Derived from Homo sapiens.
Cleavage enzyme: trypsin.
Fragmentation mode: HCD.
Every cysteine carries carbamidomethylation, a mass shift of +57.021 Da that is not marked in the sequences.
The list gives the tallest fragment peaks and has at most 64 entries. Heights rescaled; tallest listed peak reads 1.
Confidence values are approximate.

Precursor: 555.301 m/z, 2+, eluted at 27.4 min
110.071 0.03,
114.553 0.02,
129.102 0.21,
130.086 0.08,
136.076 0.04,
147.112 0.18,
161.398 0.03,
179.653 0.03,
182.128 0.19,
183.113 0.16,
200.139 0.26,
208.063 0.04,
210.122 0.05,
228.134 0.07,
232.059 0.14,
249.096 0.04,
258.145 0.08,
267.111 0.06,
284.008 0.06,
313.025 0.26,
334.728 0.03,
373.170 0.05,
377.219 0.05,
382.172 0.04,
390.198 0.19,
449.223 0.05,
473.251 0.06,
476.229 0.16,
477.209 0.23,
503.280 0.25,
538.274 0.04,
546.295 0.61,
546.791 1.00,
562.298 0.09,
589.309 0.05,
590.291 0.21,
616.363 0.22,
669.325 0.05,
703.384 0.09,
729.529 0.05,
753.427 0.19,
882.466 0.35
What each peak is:
- 147.112: y_1 +K
- 390.198: y_3 +NE
- 503.280: y_4 +L
- 616.363: y_5 +I
- 753.427: y_6 +H
- 377.219: y_6(2+)
- 882.466: y_7 +E
- 228.134: b_2 +QV
- 129.102: y_1-H2O
- 130.086: y_1-NH3
- 258.145: y_2-H2O
- 373.170: y_3-NH3
- 210.122: b_2-H2O
- 476.229: b_4-H2O
- 477.209: b_4-NH3
- 589.309: b_5-H2O
- 590.291: b_5-NH3
- 703.384: b_6-NH3
- 200.139: a_2
- 546.295: parent-H2O(2+)
- 546.791: parent-NH3(2+)
- 249.096: internal EH-H2O
- 267.111: internal EH
- 110.071: immonium H
Candidate sequences: {"QVEHILNEK": "99%"}
Formula: C48H80N14O16
Bonds covered: 6 of 8
From protein: cAMP-dependent protein kinase catalytic subunit gamma (PRKACG, P22612)
Residues: 85-93
Precursor neutral mass: 1108.587 Da
Order taken from the database: Q1-V2, N7-E8